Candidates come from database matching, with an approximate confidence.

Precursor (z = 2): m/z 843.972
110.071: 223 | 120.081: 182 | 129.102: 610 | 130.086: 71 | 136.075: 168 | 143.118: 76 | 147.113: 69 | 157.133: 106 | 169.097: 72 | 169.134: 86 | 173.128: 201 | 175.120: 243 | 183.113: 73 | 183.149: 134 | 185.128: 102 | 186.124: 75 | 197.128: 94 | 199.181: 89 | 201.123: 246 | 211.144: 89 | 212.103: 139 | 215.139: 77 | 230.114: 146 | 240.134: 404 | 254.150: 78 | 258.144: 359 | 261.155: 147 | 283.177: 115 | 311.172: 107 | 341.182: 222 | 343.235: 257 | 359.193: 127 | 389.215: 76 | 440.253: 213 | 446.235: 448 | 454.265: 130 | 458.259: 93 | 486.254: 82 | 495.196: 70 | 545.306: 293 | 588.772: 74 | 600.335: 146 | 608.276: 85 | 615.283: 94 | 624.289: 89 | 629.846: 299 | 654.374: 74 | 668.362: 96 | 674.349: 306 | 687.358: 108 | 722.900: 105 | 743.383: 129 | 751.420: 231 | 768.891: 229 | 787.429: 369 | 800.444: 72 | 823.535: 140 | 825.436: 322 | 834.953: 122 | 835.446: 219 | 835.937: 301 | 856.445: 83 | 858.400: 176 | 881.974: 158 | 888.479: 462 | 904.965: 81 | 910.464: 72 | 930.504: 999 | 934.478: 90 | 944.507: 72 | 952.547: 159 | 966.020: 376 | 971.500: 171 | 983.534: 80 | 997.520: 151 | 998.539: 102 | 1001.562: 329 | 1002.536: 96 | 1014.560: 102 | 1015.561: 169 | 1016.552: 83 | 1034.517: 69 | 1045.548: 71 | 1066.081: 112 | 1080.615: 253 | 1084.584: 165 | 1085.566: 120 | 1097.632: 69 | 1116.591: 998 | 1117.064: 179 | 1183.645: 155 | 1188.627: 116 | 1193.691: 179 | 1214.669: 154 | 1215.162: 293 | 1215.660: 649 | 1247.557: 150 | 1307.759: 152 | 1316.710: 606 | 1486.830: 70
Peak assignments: 147.11 is y1, 261.16 is y3, 389.22 is y4, 446.24 is y5, 545.31 is y6, 674.35 is y7, 787.43 is y8, 888.48 is y9, 1001.56 is y10, 1116.59 is y11, 1215.66 is y12, 1316.71 is y13, 1486.83 is y15, 201.12 is b2, 258.14 is b3, 129.10 is y1-18, 130.09 is y1-17, 186.12 is y2-18, 183.11 is b2-18, 240.13 is b3-18, 454.27 is b5-18, 668.36 is b7-18, 173.13 is a2, 834.95 is parent-18^2, 835.45 is parent-17^2, 359.19 is int SGLT
Top hit: ISGLTVDLTLEVGQGGK (firm, 99%)
Mods: none
Elemental formula: C73H127N19O26
Matched intensity: 40%
Backbone bonds with an ion: 14 of 16
Taxon: Akkermansia muciniphila
Neutral mass: 1685.929 Da
Order taken from the database: I1-S2

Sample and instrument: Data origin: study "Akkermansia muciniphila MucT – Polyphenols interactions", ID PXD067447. Organism of origin: Akkermansia muciniphila ATCC BAA-835. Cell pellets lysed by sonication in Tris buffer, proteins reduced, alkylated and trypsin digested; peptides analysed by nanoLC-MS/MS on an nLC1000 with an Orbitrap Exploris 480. Sample details: strain: MucT (ATCC BAA-835); material: cells; medium: basal medium; treatment: vehicle control; time: 12 h. The protein sample was treated with trypsin for digestion. The instrument was Orbitrap Exploris 480, and the fragmentation method was HCD.